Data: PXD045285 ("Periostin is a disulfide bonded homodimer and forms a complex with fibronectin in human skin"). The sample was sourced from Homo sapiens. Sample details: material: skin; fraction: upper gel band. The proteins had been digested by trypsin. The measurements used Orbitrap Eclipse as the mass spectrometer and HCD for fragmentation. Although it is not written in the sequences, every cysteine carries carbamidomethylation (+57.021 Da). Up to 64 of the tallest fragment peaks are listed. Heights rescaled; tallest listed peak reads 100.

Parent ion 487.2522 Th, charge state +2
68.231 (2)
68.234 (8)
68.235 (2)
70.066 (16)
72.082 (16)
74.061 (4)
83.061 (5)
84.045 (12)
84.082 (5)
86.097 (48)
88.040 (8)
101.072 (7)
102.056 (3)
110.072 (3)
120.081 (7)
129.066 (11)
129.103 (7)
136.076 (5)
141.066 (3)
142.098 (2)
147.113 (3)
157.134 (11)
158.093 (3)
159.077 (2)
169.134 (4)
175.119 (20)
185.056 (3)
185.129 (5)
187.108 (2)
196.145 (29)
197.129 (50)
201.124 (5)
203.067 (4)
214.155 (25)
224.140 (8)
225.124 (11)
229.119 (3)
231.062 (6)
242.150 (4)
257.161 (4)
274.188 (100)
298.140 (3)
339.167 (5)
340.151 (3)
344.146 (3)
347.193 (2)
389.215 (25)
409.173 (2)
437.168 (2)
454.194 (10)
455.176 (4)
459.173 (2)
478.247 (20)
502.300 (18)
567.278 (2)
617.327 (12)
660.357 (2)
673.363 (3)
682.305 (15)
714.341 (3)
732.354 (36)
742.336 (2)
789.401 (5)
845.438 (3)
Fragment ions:
y1 +R: 175.119
y2 +V: 274.188
y3 +D: 389.215
y4 +I: 502.300
y5 +D: 617.327
y6 +D: 732.354
y7 +I: 845.438
b2 +QI: 242.150
y1-NH3: 158.093
y2-NH3: 257.161
y6-H2O: 714.341
b2-H2O: 224.140
b2-NH3: 225.124
b3-H2O: 339.167
b3-NH3: 340.151
b4-H2O: 454.194
b4-NH3: 455.176
b5-H2O: 567.278
b6-H2O: 682.305
a1: 101.072
a2: 214.155
parent-H2O 2+: 478.247
int ID-CO: 201.124
int DD-CO: 203.067
int ID: 229.119
int DD: 231.062
int IDD: 344.146
int DDID: 459.173
V immonium: 72.082
Q-NH3 immonium: 84.045
L/I immonium: 86.097
D immonium: 88.040
Peptide: QIDDIDVR (firm, 99%)
Modifications: none | Chemical formula: C40H68N12O16 | Calculated monoisotopic mass: 972.4876 Da | Explained intensity: 68% | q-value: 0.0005 | Protein match: Apolipoprotein B-100 (APOB, P04114) | Location: 4122-4129 | Organism: Homo sapiens | Precursor neutral mass: 972.490 Da